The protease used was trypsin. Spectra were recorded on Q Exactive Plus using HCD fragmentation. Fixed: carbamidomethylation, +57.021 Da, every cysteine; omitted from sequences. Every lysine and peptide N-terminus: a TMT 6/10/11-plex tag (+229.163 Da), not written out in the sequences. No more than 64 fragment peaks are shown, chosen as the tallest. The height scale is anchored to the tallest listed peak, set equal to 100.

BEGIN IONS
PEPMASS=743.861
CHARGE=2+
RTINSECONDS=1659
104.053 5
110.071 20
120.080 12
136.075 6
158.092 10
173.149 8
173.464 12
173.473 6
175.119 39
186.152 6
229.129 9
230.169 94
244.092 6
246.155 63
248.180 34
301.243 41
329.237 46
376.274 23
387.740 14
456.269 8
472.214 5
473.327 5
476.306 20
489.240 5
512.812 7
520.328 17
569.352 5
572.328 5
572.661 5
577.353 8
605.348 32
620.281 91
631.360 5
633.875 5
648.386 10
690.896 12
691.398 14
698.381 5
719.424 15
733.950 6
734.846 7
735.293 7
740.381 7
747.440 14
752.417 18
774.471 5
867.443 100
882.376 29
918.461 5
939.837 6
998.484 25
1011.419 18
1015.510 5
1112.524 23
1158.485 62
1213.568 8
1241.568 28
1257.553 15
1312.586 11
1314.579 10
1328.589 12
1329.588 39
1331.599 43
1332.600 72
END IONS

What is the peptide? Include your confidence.
VFEFDMNEAR
Match confidence: 0.99

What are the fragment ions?
immonium M 104.053 | immonium F 120.080 | y1-17 158.092 | y1 175.119 | y2-17 229.129 | tag ion 230.169 | internal NE 244.092 | y2 246.155 | a1 301.243 | b1 329.237 | y4-17 472.214 | b2 476.306 | y4 489.240 | a3 577.353 | b3 605.348 | y5 620.281 | b4 752.417 | b5 867.443 | y7 882.376 | b6 998.484 | y8 1011.419 | b7 1112.524 | y9 1158.485 | a8 1213.568 | b8 1241.568

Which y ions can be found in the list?
y1, y2, y4, y5, y7, y8 and y9.

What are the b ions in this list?
b1, b2, b3, b4, b5, b6, b7 and b8.